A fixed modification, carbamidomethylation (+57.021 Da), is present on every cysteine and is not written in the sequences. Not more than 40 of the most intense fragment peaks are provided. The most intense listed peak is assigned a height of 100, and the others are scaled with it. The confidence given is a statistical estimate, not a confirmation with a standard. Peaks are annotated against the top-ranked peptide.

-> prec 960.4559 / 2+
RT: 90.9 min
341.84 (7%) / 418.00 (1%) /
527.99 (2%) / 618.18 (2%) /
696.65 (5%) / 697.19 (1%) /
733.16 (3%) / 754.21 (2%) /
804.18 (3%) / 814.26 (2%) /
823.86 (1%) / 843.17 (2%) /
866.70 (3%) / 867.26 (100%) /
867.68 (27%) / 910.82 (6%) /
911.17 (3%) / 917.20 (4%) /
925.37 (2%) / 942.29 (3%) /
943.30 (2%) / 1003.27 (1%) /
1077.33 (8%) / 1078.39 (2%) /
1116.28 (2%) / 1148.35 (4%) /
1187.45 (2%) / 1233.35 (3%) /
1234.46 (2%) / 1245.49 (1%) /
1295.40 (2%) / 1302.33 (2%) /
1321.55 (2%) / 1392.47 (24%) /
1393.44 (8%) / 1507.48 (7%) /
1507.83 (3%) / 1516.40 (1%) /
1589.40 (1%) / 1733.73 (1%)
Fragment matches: [(418.00, "y4"), (527.99, "b5"), (618.18, "y6"), (696.65, "y13^2"), (733.16, "y7"), (804.18, "y8"), (843.17, "b8"), (867.26, "y16^2"), (910.82, "y17^2"), (917.20, "y9"), (1003.27, "b9"), (1077.33, "y10"), (1078.39, "y10+i"), (1116.28, "b10"), (1148.35, "y11"), (1187.45, "b11"), (1302.33, "b12"), (1392.47, "y13"), (1393.44, "y13+i"), (1507.48, "y14"), (1589.40, "b15")]
Peptide candidates:
1. VSPEDPFACLADEASLAK - 0.99
Chemical formula: C83H130N20O30S | Calculated mass: 1918.8982 Da | Precursor mass error: -0.5 ppm | Share of listed intensity explained: 73% | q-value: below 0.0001 | Residues whose order the peaks leave open: P3-E4, P6-F7, E13-A14, L16-K18

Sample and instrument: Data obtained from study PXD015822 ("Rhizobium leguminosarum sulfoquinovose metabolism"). The sample material stems from Rhizobium cf. leguminosarum. Conditions of this sample: material: whole cell lysate; treatment: sulfoquinovose. Proteolysis was carried out with trypsin. Run on LTQ Orbitrap Elite, fragmented with CID. Fragment tolerance: 0.5 m/z.